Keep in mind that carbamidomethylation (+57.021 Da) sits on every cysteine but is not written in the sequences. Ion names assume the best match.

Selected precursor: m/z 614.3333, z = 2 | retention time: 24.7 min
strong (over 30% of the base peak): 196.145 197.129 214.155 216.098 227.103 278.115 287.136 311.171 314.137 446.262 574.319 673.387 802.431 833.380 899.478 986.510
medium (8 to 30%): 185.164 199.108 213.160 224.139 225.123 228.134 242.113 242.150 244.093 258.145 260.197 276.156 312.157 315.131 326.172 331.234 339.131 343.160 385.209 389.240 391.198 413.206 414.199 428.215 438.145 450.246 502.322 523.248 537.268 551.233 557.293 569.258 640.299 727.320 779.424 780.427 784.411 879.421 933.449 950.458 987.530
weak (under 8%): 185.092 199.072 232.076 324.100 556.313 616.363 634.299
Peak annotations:
185.092 → SP internal
199.108 → PE-28 internal
214.155 → a2
216.098 → QD-28 internal
224.139 → b2-18
225.123 → b2-17
227.103 → PE internal
228.134 → VQ internal
242.150 → b2
244.093 → QD internal
260.197 → y2
311.171 → b3-18
312.157 → b3-17
314.137 → SPE internal
315.131 → QDA internal
326.172 → PEV internal
331.234 → y3
343.160 → VQD internal
413.206 → SPEV internal
414.199 → VQDA internal
428.215 → QDAL internal
446.262 → y4
450.246 → y8^2+
537.268 → b5-18
556.313 → y5-18
557.293 → y5-17
569.258 → PEVQD internal
574.319 → y5
673.387 → y6
802.431 → y7
879.421 → b8-18
899.478 → y8
950.458 → b9-18
986.510 → y9
Peptide matches:
#1 QISPEVQDALK (prob. 99%)
Modified residues: none
Calculated monoisotopic mass: 1226.6507 Da
Matched intensity: 60%
Backbone bonds with an ion: 8 of 10
Cleavage: one end was not made by the enzyme

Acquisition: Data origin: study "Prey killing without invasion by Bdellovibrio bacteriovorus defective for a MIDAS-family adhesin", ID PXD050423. Sample conditions: organism: Escherichia coli prey with Bdellovibrio bacteriovorus predator; strain: B. bacteriovorus HD100 Δbd0875 on E. coli S17-1; material: empty bdelloplasts enriched by Percoll gradient; genotype: predator deletion of bd0875 (MIDAS adhesin). Proteolytic enzyme: trypsin. Mass spectrometer Q Exactive, fragmentation HCD.